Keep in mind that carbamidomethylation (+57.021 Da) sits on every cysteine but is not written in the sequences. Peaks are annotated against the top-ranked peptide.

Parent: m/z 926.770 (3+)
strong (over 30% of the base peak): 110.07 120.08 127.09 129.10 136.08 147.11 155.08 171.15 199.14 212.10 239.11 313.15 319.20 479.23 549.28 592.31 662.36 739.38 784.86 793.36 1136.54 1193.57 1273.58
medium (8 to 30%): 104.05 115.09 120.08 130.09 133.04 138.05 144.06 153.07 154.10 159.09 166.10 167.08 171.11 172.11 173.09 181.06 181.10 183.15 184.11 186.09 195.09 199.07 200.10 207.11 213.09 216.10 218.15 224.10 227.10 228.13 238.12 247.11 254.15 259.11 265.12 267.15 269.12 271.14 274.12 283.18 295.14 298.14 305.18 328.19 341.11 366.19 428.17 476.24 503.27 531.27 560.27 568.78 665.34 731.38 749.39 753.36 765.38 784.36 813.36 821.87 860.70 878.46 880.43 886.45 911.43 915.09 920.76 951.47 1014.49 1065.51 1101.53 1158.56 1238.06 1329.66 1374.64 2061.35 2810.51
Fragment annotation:
147.11  y1 +K
218.15  y2 +A
319.20  y3 +T
479.23  y4 +C
592.31  y5 +I
739.38  y6 +F
886.45  y7 +F
1014.49  y8 +Q
1101.53  y9 +S
1158.56  y10 +G
1273.58  y11 +N(+0.98)
1374.64  y12 +T
793.36  y14++ +PN
821.87  y15++ +G
239.11  b2 +HT
549.28  b6
662.36  b7 +L
749.39  b8 +S
880.43  b9 +M
951.47  b10 +A
476.24  b10++
1065.51  b11 +N
1136.54  b12 +A
568.78  b12++
1193.57  b13 +G
753.36  b16++ +PNT
129.10  y1-H2O
130.09  y1-NH3
784.36  y14-H2O++
784.86  y14-NH3++
813.36  y15-NH3++
531.27  b6-H2O
731.38  b8-H2O
366.19  b8-H2O++
920.76  precursor-H2O+++
127.09  internal-GP-CO
155.08  internal-GP
173.09  internal-TA
184.11  internal-PN-CO
186.09  internal-AN
212.10  internal-PN
216.10  internal-NT
254.15  internal-PGV
267.15  internal-FF-CO
269.12  internal-GPN
274.12  internal-IC
295.14  internal-FF
313.15  internal-PNT
428.17  internal-PNTN(+0.98)
104.05  imm(M)
110.07  imm(H)
120.08  imm(F)
133.04  imm(C(cam))
Assignment: HTGPGVLSMANAGPNTN(+0.98)GSQFFICTAK (prob. 0.99)
PTMs: deamidation on N17; Molecular formula: C119H184N34O39S2; Monoisotopic mass: 2777.2901 Da; Intensity explained: 66%; Bond coverage: 21 of 26; Order taken from the database: H1-T2, G3-V6, P14-N15

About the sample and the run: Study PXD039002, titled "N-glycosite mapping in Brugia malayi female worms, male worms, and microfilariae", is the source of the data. Taxonomy: Brugia malayi. Sample details: material: microfilariae; time: microfilariae; treatment: PNGase F deglycosylation in 18O water; extract: total tryptic peptides (no enrichment). The enzyme used for digestion was trypsin. Instrument used: Q Exactive. Fragmentation used: HCD.